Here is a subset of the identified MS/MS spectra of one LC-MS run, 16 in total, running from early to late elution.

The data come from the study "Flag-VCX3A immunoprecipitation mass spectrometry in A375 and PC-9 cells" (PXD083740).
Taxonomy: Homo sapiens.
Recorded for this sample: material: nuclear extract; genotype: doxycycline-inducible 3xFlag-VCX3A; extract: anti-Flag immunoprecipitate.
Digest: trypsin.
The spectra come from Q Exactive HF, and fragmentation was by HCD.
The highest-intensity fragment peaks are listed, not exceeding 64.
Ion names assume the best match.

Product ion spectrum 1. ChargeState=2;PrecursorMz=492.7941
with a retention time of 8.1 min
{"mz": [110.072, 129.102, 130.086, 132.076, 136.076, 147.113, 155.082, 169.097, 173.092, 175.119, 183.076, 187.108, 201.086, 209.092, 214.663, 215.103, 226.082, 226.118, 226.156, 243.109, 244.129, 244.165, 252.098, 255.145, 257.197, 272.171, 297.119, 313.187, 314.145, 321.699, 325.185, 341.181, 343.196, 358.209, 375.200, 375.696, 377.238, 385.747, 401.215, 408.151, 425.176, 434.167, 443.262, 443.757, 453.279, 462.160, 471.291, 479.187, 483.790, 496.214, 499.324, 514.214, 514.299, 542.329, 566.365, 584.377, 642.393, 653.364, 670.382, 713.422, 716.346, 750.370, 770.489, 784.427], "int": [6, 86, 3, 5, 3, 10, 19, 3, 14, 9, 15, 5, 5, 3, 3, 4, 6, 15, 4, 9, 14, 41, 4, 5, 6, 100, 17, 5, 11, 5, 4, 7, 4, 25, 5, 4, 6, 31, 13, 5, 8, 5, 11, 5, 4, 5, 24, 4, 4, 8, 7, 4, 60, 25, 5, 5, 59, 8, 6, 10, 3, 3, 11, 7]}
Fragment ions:
* 175.119 = y1 +R
* 272.171 = y2 +P
* 401.215 = y3 +E
* 514.299 = y4 +I
* 642.393 = y5 +K
* 321.699 = y5++
* 770.489 = y6 +K
* 385.747 = y6++
* 443.262 = y7++ +D
* 215.103 = b2 +VD
* 343.196 = b3 +K
* 471.291 = b4 +K
* 584.377 = b5 +I
* 713.422 = b6 +E
* 255.145 = y2-NH3
* 313.187 = y5-NH3++
* 377.238 = y6-NH3++
* 325.185 = b3-H2O
* 453.279 = b4-H2O
* 566.365 = b5-H2O
* 187.108 = a2
* 483.790 = precursor-H2O++
* 244.129 = int(DK)
* 257.197 = int(KK)
* 499.324 = int(KKIE)
Sequence: VDKKIEPR
Estimated confidence: very high
Calculated monoisotopic mass: 983.5764 Da
Error: -2.8 ppm
Bond coverage: 7 of 7
Measured neutral mass: 983.574 Da

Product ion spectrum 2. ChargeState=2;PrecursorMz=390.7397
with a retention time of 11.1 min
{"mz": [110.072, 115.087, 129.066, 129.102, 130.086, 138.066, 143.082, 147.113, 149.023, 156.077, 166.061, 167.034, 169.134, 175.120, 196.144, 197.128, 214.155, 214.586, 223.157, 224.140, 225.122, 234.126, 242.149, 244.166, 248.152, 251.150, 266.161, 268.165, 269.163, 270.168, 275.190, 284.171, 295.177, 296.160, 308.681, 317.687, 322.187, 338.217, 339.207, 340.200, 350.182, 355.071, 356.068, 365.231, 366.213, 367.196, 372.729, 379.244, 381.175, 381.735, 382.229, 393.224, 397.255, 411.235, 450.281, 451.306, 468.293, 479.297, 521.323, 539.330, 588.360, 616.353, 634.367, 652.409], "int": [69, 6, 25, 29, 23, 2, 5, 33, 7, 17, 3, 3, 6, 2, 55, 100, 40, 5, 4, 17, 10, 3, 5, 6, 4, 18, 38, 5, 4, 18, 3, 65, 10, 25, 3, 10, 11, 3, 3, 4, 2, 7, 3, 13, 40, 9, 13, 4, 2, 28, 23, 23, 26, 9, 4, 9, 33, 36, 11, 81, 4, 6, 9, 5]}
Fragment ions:
* 147.113 = y1 +K
* 284.171 = y2 +H
* 397.255 = y3 +I
* 468.293 = y4 +A
* 539.330 = y5 +A
* 270.168 = y5++
* 652.409 = y6 +I
* 242.149 = b2 +QI
* 634.367 = b6
* 317.687 = b6++
* 129.102 = y1-H2O
* 130.086 = y1-NH3
* 266.161 = y2-H2O
* 379.244 = y3-H2O
* 450.281 = y4-H2O
* 224.140 = b2-H2O
* 225.122 = b2-NH3
* 295.177 = b3-H2O
* 296.160 = b3-NH3
* 366.213 = b4-H2O
* 367.196 = b4-NH3
* 479.297 = b5-H2O
* 616.353 = b6-H2O
* 308.681 = b6-H2O++
* 214.155 = a2
* 381.735 = precursor-H2O++
* 382.229 = precursor-NH3++
* 115.087 = int(AA-CO)
* 143.082 = int(AA)
* 223.157 = int(IH-CO)
* 251.150 = int(IH)
* 322.187 = int(AIH)
* 393.224 = int(AAIH)
* 110.072 = immonium H
Sequence: QIAAIHK
Estimated confidence: very high
Calculated monoisotopic mass: 779.4654 Da
Error: -0.7 ppm
Bond coverage: 6 of 6
Source protein: Structural maintenance of chromosomes protein 3 (SMC3, Q9UQE7)
Location: 412-418
Taxon: Homo sapiens
Measured neutral mass: 779.465 Da

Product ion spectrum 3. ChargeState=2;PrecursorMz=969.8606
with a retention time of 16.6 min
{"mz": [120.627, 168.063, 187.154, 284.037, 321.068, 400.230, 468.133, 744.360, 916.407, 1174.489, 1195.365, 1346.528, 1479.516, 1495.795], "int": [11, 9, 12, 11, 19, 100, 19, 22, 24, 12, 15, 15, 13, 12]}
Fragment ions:
* 400.230 = y4
* 744.360 = y8
* 916.407 = y10 +GD
* 1174.489 = y12 +EE
* 321.068 = b2 +C[Carbamidomethyl]C[Carbamidomethyl]
* 468.133 = b3 +F
* 1195.365 = b9
Sequence: C[Carbamidomethyl]C[Carbamidomethyl]FC[Carbamidomethyl]HEEGDGATDGPAR
Estimated confidence: high
Calculated monoisotopic mass: 1937.7091 Da
Error: -1.3 ppm
Bond coverage: 6 of 16
Source protein: Histone-lysine N-methyltransferase 2D (KMT2D, O14686)
Location: 5032-5048
Taxon: Homo sapiens
Measured neutral mass: 1937.707 Da

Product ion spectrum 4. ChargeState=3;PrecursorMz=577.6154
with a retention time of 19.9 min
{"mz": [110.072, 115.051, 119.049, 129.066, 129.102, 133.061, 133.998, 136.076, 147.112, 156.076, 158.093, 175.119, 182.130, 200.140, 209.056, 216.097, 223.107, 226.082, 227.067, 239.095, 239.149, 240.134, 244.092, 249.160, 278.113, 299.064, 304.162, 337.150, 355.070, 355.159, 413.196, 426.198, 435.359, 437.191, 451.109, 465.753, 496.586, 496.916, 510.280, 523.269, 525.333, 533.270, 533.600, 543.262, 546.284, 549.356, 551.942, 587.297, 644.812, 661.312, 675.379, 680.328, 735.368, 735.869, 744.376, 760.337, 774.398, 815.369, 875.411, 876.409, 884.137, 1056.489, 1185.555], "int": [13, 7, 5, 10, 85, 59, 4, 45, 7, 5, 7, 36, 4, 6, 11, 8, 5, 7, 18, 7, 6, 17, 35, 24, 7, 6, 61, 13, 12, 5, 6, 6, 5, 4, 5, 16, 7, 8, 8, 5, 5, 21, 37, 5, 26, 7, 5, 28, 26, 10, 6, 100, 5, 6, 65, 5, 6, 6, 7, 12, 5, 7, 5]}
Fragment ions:
* 175.119 = y1 +R
* 304.162 = y2 +E
* 546.284 = y4 +LE
* 661.312 = y5 +D
* 774.398 = y6 +L
* 465.753 = y7++ +R
* 523.269 = y8++ +D
* 587.297 = y9++ +Q
* 644.812 = y10++ +D
* 680.328 = y11++ +A
* 744.376 = y12++ +K
* 496.586 = y12+++
* 244.092 = b2 +DQ
* 1185.555 = b10
* 158.093 = y1-NH3
* 735.368 = y12-H2O++
* 735.869 = y12-NH3++
* 226.082 = b2-H2O
* 227.067 = b2-NH3
* 355.159 = b3-NH3
* 426.198 = b4-NH3
* 216.097 = a2
* 200.140 = int(KA)
* 496.916 = y12+++ isotope
Sequence: DQKADQDRLDLEER
Estimated confidence: very high
Calculated monoisotopic mass: 1729.8231 Da
Error: +0.7 ppm
Bond coverage: 11 of 13
Source protein: Structural maintenance of chromosomes protein 1A (SMC1A, Q14683)
Location: 399-412
Taxon: Homo sapiens
Measured neutral mass: 1729.824 Da

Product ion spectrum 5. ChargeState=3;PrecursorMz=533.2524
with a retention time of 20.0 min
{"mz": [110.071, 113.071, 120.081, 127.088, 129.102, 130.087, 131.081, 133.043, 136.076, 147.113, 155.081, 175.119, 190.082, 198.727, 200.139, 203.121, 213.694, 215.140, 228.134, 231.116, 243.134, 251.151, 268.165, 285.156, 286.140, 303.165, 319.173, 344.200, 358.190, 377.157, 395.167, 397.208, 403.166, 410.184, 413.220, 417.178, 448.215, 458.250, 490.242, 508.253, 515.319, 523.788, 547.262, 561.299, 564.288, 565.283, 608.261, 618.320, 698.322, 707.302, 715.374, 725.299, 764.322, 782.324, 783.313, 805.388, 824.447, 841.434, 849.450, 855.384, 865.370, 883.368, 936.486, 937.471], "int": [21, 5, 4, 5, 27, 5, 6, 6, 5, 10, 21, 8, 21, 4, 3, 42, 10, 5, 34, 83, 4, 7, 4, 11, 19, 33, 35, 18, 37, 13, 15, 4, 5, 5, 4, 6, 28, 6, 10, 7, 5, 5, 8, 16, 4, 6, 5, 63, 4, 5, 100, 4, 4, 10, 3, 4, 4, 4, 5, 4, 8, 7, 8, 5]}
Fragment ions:
* 175.119 = y1 +R
* 319.173 = y3 +GS
* 448.215 = y4 +E
* 561.299 = y5 +L
* 618.320 = y6 +G
* 715.374 = y7 +P
* 358.190 = y7++
* 395.167 = b3 +EQH
* 508.253 = b4 +L
* 725.299 = b6 +GC[Carbamidomethyl]
* 782.324 = b7 +G
* 883.368 = b8 +T
* 377.157 = b3-H2O
* 490.242 = b4-H2O
* 547.262 = b5-H2O
* 764.322 = b7-H2O
* 865.370 = b8-H2O
* 127.088 = int(PG-CO)
* 155.081 = int(PG)
* 215.140 = int(LE-CO)
* 243.134 = int(LE)
* 251.151 = int(HL)
* 268.165 = int(PGL)
* 397.208 = int(PGLE)
* 110.071 = immonium H
* 133.043 = immonium C(cam)
Sequence: EQHLGC[Carbamidomethyl]GTPGLEGSR
Estimated confidence: very high
Calculated monoisotopic mass: 1596.7315 Da
Error: +2.4 ppm
Bond coverage: 10 of 14
Source protein: Histone-lysine N-methyltransferase 2D (KMT2D, O14686)
Location: 1904-1918
Taxon: Homo sapiens
Measured neutral mass: 1596.735 Da

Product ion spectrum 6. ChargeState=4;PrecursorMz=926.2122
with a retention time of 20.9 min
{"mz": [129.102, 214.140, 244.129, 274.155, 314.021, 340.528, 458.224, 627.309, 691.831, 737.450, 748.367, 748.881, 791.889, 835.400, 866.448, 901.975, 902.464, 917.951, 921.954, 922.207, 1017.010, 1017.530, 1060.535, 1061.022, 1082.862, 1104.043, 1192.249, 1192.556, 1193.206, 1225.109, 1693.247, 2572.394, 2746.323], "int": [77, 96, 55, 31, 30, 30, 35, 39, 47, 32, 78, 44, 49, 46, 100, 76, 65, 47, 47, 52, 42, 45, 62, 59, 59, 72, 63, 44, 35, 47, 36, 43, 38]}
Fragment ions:
* 866.448 = y17++
* 901.975 = y18++ +A
* 1017.010 = y20++ +TE
* 1060.535 = y21++ +S
* 1104.043 = y22++ +S
* 1225.109 = y24++ +EL
* 244.129 = b2 +KD
* 458.224 = b4 +DV
* 627.309 = b12++
* 691.831 = b13++ +E
* 748.367 = b14++ +L
* 791.889 = b15++ +S
* 835.400 = b16++ +S
* 921.954 = precursor-NH3++++
* 922.207 = precursor-NH3++++ isotope
Sequence: KDDVTSSTGPHKELSSTEAGSTVAGAALRPSHHSQR
Estimated confidence: high
Calculated monoisotopic mass: 3700.8153 Da
Error: +1.2 ppm
Bond coverage: 9 of 35
Source protein: FK506-binding protein 15 (FKBP15, Q5T1M5)
Location: 1125-1160
Taxon: Homo sapiens
Measured neutral mass: 3700.820 Da

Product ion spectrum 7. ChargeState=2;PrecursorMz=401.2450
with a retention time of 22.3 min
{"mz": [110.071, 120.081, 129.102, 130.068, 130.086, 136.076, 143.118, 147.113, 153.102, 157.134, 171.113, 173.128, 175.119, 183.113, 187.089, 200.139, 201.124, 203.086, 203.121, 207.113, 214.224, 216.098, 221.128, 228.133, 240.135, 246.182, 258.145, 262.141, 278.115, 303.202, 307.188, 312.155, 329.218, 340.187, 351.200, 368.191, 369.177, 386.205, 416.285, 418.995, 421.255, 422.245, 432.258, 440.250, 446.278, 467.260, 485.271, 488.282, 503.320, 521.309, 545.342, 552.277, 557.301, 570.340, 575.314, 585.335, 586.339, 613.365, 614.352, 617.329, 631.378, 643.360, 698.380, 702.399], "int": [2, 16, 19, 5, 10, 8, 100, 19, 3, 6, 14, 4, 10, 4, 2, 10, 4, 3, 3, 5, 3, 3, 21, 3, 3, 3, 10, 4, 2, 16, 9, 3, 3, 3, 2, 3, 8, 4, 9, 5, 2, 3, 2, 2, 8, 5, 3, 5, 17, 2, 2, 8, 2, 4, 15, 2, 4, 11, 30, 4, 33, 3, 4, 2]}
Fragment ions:
* 147.113 = y1 +K
* 246.182 = y2 +V
* 303.202 = y3 +G
* 416.285 = y4 +L
* 503.320 = y5 +S
* 631.378 = y6 +Q
* 171.113 = b2 +GI
* 386.205 = b4 +QS
* 129.102 = y1-H2O
* 130.086 = y1-NH3
* 613.365 = y6-H2O
* 614.352 = y6-NH3
* 307.188 = y6-H2O++
* 153.102 = b2-H2O
* 368.191 = b4-H2O
* 369.177 = b4-NH3
* 143.118 = a2
* 173.128 = int(SL-CO)
* 183.113 = int(SL-H2O)
* 201.124 = int(SL)
* 216.098 = int(QS)
* 240.135 = int(SLG-H2O)
* 258.145 = int(SLG)
Sequence: GIQSLGVK
Estimated confidence: very high
Calculated monoisotopic mass: 800.4756 Da
Error: -0.2 ppm
Bond coverage: 6 of 7
Source protein: Protein mono-ADP-ribosyltransferase PARP4 (PARP4, Q9UKK3)
Location: 1611-1618
Taxon: Homo sapiens
Measured neutral mass: 800.475 Da

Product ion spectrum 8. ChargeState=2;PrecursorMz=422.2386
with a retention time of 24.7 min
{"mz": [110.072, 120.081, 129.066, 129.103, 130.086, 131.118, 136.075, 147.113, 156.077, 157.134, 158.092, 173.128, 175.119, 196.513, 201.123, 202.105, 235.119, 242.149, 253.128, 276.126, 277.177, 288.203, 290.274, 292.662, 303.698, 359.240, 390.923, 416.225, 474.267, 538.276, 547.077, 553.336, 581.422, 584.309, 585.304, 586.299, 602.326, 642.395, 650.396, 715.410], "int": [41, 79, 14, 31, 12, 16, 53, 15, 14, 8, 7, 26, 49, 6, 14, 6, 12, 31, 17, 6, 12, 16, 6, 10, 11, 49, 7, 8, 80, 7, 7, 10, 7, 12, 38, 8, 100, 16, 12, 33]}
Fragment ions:
* 175.119 = y1 +R
* 288.203 = y2 +L
* 359.240 = y3 +A
* 474.267 = y4 +D
* 602.326 = y5 +Q
* 715.410 = y6 +L
* 129.066 = b2 +GA
* 242.149 = b3 +L
* 158.092 = y1-NH3
* 584.309 = y5-H2O
* 585.304 = y5-NH3
* 292.662 = y5-H2O++
Sequence: GALQDALR
Estimated confidence: very high
Calculated monoisotopic mass: 842.4610 Da
Error: +1.9 ppm
Bond coverage: 6 of 7
Source protein: Pericentrin (PCNT, O95613)
Location: 1156-1163
Taxon: Homo sapiens
Measured neutral mass: 842.463 Da

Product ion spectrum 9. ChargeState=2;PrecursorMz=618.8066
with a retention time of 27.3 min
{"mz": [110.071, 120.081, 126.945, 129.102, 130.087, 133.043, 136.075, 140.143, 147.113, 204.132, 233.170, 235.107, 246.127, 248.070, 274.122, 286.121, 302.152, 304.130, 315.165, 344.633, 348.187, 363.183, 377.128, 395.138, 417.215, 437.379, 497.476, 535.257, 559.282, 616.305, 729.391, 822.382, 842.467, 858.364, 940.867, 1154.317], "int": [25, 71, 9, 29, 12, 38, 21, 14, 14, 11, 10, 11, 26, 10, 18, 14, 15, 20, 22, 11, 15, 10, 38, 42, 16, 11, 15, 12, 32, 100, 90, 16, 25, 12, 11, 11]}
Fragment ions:
* 147.113 = y1 +K
* 204.132 = y2 +G
* 348.187 = y4 +GS
* 559.282 = y6 +PN
* 616.305 = y7 +G
* 729.391 = y8 +I
* 842.467 = y9 +I
* 235.107 = b2 +FS
* 395.138 = b3 +C[Carbamidomethyl]
* 129.102 = y1-H2O
* 130.087 = y1-NH3
* 377.128 = b3-H2O
* 246.127 = int(C[Carbamidomethyl]I-CO)
* 248.070 = int(SC[Carbamidomethyl])
* 274.122 = int(C[Carbamidomethyl]I)
* 120.081 = immonium F
* 133.043 = immonium C(cam)
Sequence: FSC[Carbamidomethyl]IIGPNGSGK
Estimated confidence: very high
Calculated monoisotopic mass: 1235.5969 Da
Error: +1.4 ppm
Bond coverage: 8 of 11
Source protein: Structural maintenance of chromosomes protein 4 (SMC4, Q9NTJ3)
Location: 108-119
Taxon: Homo sapiens
Measured neutral mass: 1235.599 Da

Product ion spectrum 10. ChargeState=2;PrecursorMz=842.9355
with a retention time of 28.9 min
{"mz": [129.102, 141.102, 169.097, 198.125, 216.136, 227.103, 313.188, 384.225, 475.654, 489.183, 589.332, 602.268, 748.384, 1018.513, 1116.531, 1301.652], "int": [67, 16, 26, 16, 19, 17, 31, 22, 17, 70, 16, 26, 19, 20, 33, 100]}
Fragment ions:
* 589.332 = y5
* 1018.513 = y9
* 1301.652 = y11 +PW
* 169.097 = b2 +AP
* 384.225 = b4 +SK
* 141.102 = a2
* 313.188 = int(PSK)
Sequence: APSKPWSQVDEATIR
Estimated confidence: high
Calculated monoisotopic mass: 1683.8580 Da
Error: -0.9 ppm
Bond coverage: 4 of 14
Source protein: 3'-5' RNA helicase YTHDC2 (YTHDC2, Q9H6S0)
Location: 1140-1154
Taxon: Homo sapiens
Measured neutral mass: 1683.856 Da

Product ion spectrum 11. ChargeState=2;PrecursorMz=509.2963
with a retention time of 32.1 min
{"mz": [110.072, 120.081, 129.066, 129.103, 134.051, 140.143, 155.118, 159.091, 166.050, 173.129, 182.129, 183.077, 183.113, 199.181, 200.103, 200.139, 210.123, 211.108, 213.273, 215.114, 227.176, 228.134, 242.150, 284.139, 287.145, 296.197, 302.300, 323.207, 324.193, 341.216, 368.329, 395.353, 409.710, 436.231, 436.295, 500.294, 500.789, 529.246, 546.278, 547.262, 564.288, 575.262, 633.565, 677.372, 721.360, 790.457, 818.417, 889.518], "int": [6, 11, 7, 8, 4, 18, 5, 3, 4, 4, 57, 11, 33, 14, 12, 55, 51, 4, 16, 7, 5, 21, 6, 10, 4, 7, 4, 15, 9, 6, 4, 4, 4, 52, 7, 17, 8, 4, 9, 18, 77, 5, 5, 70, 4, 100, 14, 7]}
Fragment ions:
* 564.288 = y4
* 677.372 = y5 +L
* 790.457 = y6 +L
* 889.518 = y7 +V
* 228.134 = b2 +QV
* 341.216 = b3 +L
* 129.103 = y1-H2O
* 546.278 = y4-H2O
* 547.262 = y4-NH3
* 210.123 = b2-H2O
* 211.108 = b2-NH3
* 323.207 = b3-H2O
* 324.193 = b3-NH3
* 436.295 = b4-H2O
* 200.139 = a2
* 500.294 = precursor-H2O++
Sequence: QVLLNM[Oxidation]RK
Estimated confidence: very high
Calculated monoisotopic mass: 1016.5801 Da
Error: -2.0 ppm
Bond coverage: 4 of 7
Source protein: Tyrosine-protein phosphatase non-receptor type 2 (PTPN2, P17706)
Location: 246-253
Taxon: Homo sapiens
Measured neutral mass: 1016.578 Da

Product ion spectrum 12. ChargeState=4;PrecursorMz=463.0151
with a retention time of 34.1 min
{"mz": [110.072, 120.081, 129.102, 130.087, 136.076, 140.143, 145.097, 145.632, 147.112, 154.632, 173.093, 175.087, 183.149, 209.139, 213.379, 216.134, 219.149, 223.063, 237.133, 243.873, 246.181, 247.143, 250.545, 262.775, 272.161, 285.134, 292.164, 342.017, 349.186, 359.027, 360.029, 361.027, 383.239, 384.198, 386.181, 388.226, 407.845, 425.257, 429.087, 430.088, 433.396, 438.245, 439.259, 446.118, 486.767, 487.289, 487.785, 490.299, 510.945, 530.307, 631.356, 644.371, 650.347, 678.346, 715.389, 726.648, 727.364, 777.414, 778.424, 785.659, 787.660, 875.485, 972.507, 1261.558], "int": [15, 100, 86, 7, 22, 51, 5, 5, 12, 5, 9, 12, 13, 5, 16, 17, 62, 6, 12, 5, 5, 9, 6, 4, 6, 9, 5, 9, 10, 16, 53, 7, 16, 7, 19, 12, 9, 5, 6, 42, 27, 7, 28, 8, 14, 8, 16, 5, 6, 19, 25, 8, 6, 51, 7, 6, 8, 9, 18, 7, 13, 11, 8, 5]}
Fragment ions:
* 147.112 = y1 +K
* 246.181 = y2 +V
* 383.239 = y3 +H
* 530.307 = y4 +F
* 631.356 = y5 +T
* 778.424 = y6 +F
* 875.485 = y7 +P
* 438.245 = y7++
* 486.767 = y8++ +P
* 216.134 = b2 +SK
* 487.289 = b5 +TAV
* 650.347 = b6 +Y
* 439.259 = b8++ +KV
* 487.785 = b9++ +P
* 129.102 = y1-H2O
* 130.087 = y1-NH3
* 272.161 = int(TAV)
* 386.181 = int(TFH)
* 490.299 = int(VYKV)
* 110.072 = immonium H
* 120.081 = immonium F
* 136.076 = immonium Y
Sequence: SKTAVYKVPPFTFHVK
Estimated confidence: very high
Calculated monoisotopic mass: 1848.0298 Da
Error: +0.8 ppm
Bond coverage: 11 of 15
Source protein: Caveolae-associated protein 1 (CAVIN1, Q6NZI2)
Location: 311-326
Taxon: Homo sapiens
Measured neutral mass: 1848.031 Da

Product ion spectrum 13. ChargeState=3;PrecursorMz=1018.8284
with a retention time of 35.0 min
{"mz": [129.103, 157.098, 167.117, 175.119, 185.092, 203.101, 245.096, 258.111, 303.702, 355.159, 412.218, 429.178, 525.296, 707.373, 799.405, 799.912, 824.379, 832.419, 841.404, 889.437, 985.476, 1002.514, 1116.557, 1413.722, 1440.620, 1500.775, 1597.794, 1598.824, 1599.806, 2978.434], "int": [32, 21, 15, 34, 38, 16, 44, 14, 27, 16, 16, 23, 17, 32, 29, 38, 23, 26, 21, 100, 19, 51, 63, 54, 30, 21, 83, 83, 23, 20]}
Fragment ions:
* 175.119 = y1 +R
* 832.419 = y7
* 889.437 = y8 +G
* 1002.514 = y9 +L
* 1116.557 = y10 +N
* 1413.722 = y13 +PSL
* 707.373 = y13++
* 1500.775 = y14 +S
* 1597.794 = y15 +P
* 799.405 = y15++
* 985.476 = y19++
* 258.111 = b2 +QE
* 841.404 = b8
* 185.092 = b3-NH3++
* 824.379 = b8-NH3
* 1440.620 = b14-NH3
* 245.096 = int(PM[Oxidation])
* 412.218 = int(PSLN)
* 429.178 = int(PSPM[Oxidation])
* 799.912 = y15++ isotope
Sequence: QEKPSSPSPM[Oxidation]PSSTPSPSLNLGNTEEAIR
Estimated confidence: high
Calculated monoisotopic mass: 3053.4612 Da
Error: +0.7 ppm
Bond coverage: 11 of 28
Source protein: Caveolae-associated protein 2 (CAVIN2, O95810)
Location: 20-48
Taxon: Homo sapiens
Measured neutral mass: 3053.463 Da

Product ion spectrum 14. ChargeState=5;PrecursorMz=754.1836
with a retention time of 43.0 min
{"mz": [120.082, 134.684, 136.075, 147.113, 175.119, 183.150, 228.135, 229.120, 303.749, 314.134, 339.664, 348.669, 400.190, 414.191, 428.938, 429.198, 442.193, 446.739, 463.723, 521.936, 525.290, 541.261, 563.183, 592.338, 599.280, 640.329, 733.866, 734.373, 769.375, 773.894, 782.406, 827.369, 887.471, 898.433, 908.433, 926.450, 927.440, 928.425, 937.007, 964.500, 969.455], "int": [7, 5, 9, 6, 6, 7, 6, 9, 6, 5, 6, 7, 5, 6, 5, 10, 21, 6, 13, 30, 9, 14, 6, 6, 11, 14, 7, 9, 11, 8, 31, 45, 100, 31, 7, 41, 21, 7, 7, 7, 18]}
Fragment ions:
* 175.119 = y1 +R
* 640.329 = y5
* 782.406 = y14++
* 521.936 = y14+++
* 887.471 = y16++ +PL
* 937.007 = y17++ +V
* 599.280 = b5
* 348.669 = b6++ +P
* 827.369 = b7 +M
* 414.191 = b7++
* 926.450 = b8 +V
* 463.723 = b8++
* 773.894 = y14-NH3++
* 339.664 = b6-H2O++
* 908.433 = b8-H2O
* 228.135 = int(QV)
* 229.120 = int(VE)
* 314.134 = int(PES)
* 429.198 = int(VEEA)
* 442.193 = int(PSEQ)
* 541.261 = int(PSEQV)
Sequence: ERPESPMVPSEQVVEEAVPLPPQALTTSQDGHRR
Estimated confidence: high
Calculated monoisotopic mass: 3765.8744 Da
Error: +1.9 ppm
Bond coverage: 9 of 33
Source protein: FK506-binding protein 15 (FKBP15, Q5T1M5)
Location: 975-1008
Taxon: Homo sapiens
Measured neutral mass: 3765.882 Da

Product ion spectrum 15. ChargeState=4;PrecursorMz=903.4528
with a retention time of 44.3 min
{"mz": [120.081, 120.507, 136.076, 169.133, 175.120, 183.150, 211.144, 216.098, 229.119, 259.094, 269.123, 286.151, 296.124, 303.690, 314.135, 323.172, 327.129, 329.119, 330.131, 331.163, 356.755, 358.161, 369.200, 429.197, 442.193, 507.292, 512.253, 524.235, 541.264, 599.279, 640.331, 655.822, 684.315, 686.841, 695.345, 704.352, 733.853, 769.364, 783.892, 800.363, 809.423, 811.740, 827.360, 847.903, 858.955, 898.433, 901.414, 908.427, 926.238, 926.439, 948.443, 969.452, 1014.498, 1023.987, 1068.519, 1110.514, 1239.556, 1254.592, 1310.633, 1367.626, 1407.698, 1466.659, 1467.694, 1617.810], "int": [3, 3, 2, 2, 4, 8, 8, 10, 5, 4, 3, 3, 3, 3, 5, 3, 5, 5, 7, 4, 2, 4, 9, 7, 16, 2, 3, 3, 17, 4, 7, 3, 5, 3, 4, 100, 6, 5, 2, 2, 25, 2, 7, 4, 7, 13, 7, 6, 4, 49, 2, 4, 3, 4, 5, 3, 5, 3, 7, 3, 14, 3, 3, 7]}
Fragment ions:
* 175.120 = y1 +R
* 369.200 = y3 +GH
* 800.363 = y7
* 901.414 = y8 +T
* 1014.498 = y9 +L
* 1310.633 = y12 +PQA
* 655.822 = y12++
* 1407.698 = y13 +P
* 704.352 = y13++
* 1617.810 = y15 +PL
* 809.423 = y15++
* 858.955 = y16++ +V
* 286.151 = b2 +ER
* 512.253 = b4 +PE
* 599.279 = b5 +S
* 827.360 = b7 +PM
* 926.439 = b8 +V
* 1110.514 = b10 +PS
* 1239.556 = b11 +E
* 1367.626 = b12 +Q
* 684.315 = b12++
* 733.853 = b13++ +V
* 847.903 = b15++ +VE
* 1068.519 = y10-NH3
* 695.345 = y13-H2O++
* 269.123 = b2-NH3
* 908.427 = b8-H2O
* 183.150 = int(PL-CO)
* 211.144 = int(PL)
* 216.098 = int(SQ)
* 229.119 = int(VE)
* 259.094 = int(EE)
* 296.124 = int(PES-H2O)
* 314.135 = int(PES)
* 323.172 = int(PPQ)
* 330.131 = int(EEA)
* 358.161 = int(VEE)
* 429.197 = int(VEEA)
* 442.193 = int(PSEQ)
* 507.292 = int(PPQAL)
* 541.264 = int(PSEQV)
* 640.331 = int(PSEQVV)
Sequence: ERPESPMVPSEQVVEEAVPLPPQALTTSQDGHR
Estimated confidence: very high
Calculated monoisotopic mass: 3609.7733 Da
Error: +2.4 ppm
Bond coverage: 19 of 32
Source protein: FK506-binding protein 15 (FKBP15, Q5T1M5)
Location: 975-1007
Taxon: Homo sapiens
Measured neutral mass: 3609.782 Da

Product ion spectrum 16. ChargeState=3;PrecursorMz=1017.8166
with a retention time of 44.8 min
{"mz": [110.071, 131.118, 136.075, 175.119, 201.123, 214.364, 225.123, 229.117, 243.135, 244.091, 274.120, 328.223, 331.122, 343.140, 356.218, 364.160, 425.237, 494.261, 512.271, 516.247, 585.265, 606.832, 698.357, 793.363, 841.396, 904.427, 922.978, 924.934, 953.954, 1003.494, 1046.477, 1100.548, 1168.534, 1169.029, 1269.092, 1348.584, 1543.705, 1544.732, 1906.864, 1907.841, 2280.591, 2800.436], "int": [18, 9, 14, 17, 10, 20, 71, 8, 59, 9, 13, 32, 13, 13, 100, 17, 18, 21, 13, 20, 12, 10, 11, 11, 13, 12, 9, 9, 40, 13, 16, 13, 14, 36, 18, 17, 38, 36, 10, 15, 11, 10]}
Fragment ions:
* 175.119 = y1 +R
* 904.427 = y7
* 1003.494 = y8 +V
* 1100.548 = y9 +P
* 1906.864 = y16
* 953.954 = y16++
* 1168.534 = y20++
* 243.135 = b2 +[Acetyl]-SL
* 356.218 = b3 +I
* 516.247 = b4 +C[Carbamidomethyl]
* 1046.477 = b9
* 225.123 = b2-H2O
* 585.265 = b5-H2O
* 698.357 = b6-H2O
* 328.223 = a3
* 201.123 = int(SI)
* 229.117 = int(EV)
* 244.091 = int(NE)
* 274.120 = int(IC[Carbamidomethyl])
* 331.122 = int(SNE)
* 364.160 = int(PEH)
* 110.071 = immonium H
* 136.075 = immonium Y
* 1169.029 = y20++ isotope
Sequence: [Acetyl]-SLIC[Carbamidomethyl]SISNEVPEHPC[Carbamidomethyl]VSPVSNHVYER
Estimated confidence: high
Calculated monoisotopic mass: 3050.4226 Da
Error: +1.8 ppm
Bond coverage: 10 of 25
Source protein: Pre-mRNA-processing factor 19 (PRPF19, Q9UMS4)
Location: 2-27
Taxon: Homo sapiens
Measured neutral mass: 3050.428 Da